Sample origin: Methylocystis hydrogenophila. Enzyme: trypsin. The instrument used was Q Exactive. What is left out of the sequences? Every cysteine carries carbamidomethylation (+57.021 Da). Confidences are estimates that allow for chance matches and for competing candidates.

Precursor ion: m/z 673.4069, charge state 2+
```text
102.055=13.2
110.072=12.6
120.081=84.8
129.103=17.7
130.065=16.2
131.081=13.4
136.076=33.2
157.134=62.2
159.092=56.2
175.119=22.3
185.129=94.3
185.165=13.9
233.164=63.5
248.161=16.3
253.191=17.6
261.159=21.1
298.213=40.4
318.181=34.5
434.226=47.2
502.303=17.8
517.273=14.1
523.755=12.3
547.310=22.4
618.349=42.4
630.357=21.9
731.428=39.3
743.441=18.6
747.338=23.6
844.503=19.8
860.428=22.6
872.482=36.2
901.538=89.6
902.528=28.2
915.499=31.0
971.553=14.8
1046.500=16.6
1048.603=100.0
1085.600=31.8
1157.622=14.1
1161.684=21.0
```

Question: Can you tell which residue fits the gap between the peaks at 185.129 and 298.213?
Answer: Peak-to-peak difference 113.084; matches leucine or isoleucine (L/I), residue mass 113.084.

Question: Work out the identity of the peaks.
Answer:
m/z 1048.603: y10
m/z 185.129: b2
m/z 901.538: y9
m/z 120.081: imm(F)
m/z 233.164: int. IF-CO
m/z 157.134: a2
m/z 434.226: y4
m/z 618.349: y6
m/z 298.213: b3
m/z 731.428: y7
m/z 318.181: int. IFG
m/z 547.310: y5
m/z 261.159: int. IF
m/z 1161.684: y11
m/z 844.503: y8
m/z 502.303: b5
m/z 129.103: y1-H2O
m/z 248.161: y2
m/z 102.055: imm(E)

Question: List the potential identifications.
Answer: ALIFGLLAIGETK - 0.99

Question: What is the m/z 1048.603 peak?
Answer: The peak at m/z 1048.603 comes from y10, that is, the last 10 residues (FGLLAIGETK), charge 1+.

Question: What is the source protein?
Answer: 3-phosphoshikimate 1-carboxyvinyltransferase (aroA, A0ABX6EFB3, Methylocystis rosea), residues 38 to 50.